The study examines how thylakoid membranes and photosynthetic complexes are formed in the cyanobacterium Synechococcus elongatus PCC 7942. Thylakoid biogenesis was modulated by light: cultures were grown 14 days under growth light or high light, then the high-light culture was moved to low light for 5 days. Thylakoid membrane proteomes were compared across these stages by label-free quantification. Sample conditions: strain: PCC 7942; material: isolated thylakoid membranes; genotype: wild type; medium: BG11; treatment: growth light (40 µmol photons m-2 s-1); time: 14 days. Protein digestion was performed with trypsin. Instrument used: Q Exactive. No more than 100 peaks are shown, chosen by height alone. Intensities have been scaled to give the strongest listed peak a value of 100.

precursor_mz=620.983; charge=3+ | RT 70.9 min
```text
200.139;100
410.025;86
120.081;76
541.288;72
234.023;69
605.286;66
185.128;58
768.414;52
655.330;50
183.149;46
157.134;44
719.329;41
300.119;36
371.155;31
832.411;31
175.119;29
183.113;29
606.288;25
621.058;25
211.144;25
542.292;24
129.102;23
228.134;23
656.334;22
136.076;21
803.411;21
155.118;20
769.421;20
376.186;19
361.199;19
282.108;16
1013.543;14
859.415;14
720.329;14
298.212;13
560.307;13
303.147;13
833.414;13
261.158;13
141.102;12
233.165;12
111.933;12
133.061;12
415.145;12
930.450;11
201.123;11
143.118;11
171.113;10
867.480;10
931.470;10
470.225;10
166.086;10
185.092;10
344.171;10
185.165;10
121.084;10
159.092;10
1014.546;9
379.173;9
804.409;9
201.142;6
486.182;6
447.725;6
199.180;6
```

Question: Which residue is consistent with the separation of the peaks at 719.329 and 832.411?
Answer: Peak-to-peak difference 113.082; matches leucine or isoleucine (L/I), residue mass 113.084.

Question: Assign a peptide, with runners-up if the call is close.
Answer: LAIFDPSDAVLNPM(ox)WR, 0.99

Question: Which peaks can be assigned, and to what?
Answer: 120.081 [imm F]; 541.288 [y4-CH4SO]; 605.286 [y4]; 185.128 [b2]; 768.414 [y6-CH4SO]; 655.330 [y5-CH4SO]; 157.134 [a2]; 719.329 [y5]; 300.119 [int DPS]; 371.155 [int PSDA]; 832.411 [y6]; 175.119 [y1]; 606.288 [y4 isotope]; 542.292 [y4-CH4SO isotope]; 656.334 [y5-CH4SO isotope]; 769.421 [y6-CH4SO isotope]; 376.186 [int IFD]; 361.199 [y2]; 282.108 [int DPS-H2O]; 859.415 [b8]; 720.329 [y5 isotope]; 298.212 [b3]; 560.307 [b5]; 303.147 [y4++]; 833.414 [y6 isotope]; 415.145 [int DPSD]; 930.450 [b9]; 867.480 [y7-CH4SO]; 470.225 [int PSDAV]; 344.171 [y2-NH3]; 121.084 [imm F isotope]; 159.092 [imm W]

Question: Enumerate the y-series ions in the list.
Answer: y1, y2, y4, y5 and y6.

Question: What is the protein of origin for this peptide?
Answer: Photosystem II CP47 reaction center protein (psbB, P31094), residues 42 to 57.